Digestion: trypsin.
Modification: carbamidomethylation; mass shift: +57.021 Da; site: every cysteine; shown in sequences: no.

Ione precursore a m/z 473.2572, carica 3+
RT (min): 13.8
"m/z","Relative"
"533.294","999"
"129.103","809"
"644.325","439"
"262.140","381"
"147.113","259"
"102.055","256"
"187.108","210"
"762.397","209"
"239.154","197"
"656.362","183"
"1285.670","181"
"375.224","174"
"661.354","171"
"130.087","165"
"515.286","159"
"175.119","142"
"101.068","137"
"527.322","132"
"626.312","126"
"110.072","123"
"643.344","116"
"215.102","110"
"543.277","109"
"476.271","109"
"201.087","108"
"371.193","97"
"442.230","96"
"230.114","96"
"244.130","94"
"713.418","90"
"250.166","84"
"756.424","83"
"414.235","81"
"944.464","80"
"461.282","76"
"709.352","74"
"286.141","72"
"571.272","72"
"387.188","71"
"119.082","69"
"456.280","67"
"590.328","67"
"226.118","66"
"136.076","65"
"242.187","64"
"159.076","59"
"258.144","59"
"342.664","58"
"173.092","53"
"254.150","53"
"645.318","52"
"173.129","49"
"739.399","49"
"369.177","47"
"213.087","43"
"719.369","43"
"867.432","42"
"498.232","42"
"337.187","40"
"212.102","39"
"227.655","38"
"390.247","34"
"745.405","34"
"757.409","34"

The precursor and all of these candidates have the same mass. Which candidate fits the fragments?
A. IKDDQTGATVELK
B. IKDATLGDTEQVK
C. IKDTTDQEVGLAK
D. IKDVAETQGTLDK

Answer: D

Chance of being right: 0.99
Ion assignments:
- 533.294: y5
- 129.103: y1-18
- 644.325: y6-17
- 262.140: y2
- 147.113: y1
- 102.055: E immonium
- 187.108: int. DV-28
- 762.397: y7
- 656.362: b6
- 375.224: y3
- 661.354: y6
- 130.087: y1-17
- 515.286: y5-18
- 527.322: b5
- 643.344: y6-18
- 215.102: int. DV
- 476.271: y4
- 201.087: int. AE
- 230.114: int. TQ
- 244.130: y2-18
- 414.235: int. KDVA
- 944.464: y9-18
- 286.141: int. DVA
- 387.188: int. GTLD
- 456.280: b4
- 242.187: b2
- 159.076: int. GT
- 258.144: y5-18^2
- 173.092: int. AE-28
- 739.399: b7-18
- 212.102: int. TQ-18
- 757.409: b7